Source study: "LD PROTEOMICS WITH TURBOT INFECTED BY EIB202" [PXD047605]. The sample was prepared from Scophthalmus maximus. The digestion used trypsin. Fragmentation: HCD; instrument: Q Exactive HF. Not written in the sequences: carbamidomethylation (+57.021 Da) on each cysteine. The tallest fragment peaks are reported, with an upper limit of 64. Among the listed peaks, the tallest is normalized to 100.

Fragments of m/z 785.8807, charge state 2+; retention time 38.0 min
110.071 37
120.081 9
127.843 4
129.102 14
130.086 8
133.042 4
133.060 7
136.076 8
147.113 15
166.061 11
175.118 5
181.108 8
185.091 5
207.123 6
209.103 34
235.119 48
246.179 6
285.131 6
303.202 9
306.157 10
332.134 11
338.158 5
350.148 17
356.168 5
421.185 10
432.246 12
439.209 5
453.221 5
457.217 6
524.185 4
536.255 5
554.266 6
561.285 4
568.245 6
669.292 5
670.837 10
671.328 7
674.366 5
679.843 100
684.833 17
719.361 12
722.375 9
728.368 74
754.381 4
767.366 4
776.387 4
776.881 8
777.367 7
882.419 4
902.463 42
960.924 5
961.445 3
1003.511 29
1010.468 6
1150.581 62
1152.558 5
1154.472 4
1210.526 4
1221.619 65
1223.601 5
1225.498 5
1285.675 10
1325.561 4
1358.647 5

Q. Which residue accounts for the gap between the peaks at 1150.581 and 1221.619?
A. The match is alanine (A): gap 71.038, residue mass 71.037.

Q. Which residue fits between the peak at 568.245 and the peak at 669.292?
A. A difference of 101.047 is observed; it matches threonine (T), residue mass 101.048.

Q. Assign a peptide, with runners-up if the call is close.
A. DPHAFTPMLEEGVK - almost certain

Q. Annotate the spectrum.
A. 147.113 -> y1; 246.179 -> y2; 303.202 -> y3; 432.246 -> y4; 561.285 -> y5; 674.366 -> y6; 902.463 -> y8; 1003.511 -> y9; 1150.581 -> y10; 1221.619 -> y11; 679.843 -> y12 2+; 728.368 -> y13 2+; 350.148 -> b3; 421.185 -> b4; 568.245 -> b5; 669.292 -> b6; 1010.468 -> b9; 1325.561 -> b12; 129.102 -> y1-H2O; 130.086 -> y1-NH3; 670.837 -> y12-H2O 2+; 671.328 -> y12-NH3 2+; 719.361 -> y13-H2O 2+; 332.134 -> b3-H2O; 185.091 -> a2; 776.881 -> precursor-H2O 2+; 777.367 -> precursor-NH3 2+; 181.108 -> HA-CO internal; 207.123 -> PH-CO internal; 209.103 -> HA internal; 235.119 -> PH internal; 306.157 -> PHA internal; 356.168 -> HAF internal; 453.221 -> PHAF internal; 457.217 -> HAFT internal; 110.071 -> imm H; 120.081 -> imm F

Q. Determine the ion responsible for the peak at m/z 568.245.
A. The m/z 568.245 peak is b5, meaning the first 5 residues (DPHAF), charge 1+.